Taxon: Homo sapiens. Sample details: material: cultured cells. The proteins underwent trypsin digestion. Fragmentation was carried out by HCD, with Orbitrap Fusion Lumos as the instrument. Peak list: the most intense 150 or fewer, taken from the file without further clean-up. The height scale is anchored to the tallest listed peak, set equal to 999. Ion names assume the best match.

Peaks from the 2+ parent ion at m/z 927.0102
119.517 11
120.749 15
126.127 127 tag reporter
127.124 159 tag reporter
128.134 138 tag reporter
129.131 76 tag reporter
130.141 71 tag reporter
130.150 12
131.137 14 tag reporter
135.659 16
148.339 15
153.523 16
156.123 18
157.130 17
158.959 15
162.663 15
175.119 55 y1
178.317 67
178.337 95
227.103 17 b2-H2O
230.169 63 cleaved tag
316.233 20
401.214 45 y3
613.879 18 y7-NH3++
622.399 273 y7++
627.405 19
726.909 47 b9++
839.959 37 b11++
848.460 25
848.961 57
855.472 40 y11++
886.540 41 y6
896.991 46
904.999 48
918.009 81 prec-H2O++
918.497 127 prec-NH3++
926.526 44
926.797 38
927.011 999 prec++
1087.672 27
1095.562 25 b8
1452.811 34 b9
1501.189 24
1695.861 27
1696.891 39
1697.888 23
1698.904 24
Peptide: (+42.01)-TTYSDK(+229.16)GAK(+229.16)PER - almost certain, 98%
Mods: acetylation on the N-terminus, a TMT 6/10/11-plex tag on K6 and a TMT 6/10/11-plex tag on K9
Chemical formula: C75[13C]8H135N19[15N]2O26
Calculated mass: 1852.0096 Da
Mass error: -2.0 ppm
Explained intensity: 76%
Backbone bonds with an ion: 6 of 11
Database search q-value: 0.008
Observed mass: 1852.006 Da
Order not shown by the fragments: T2-D5, G7-A8, P10-E11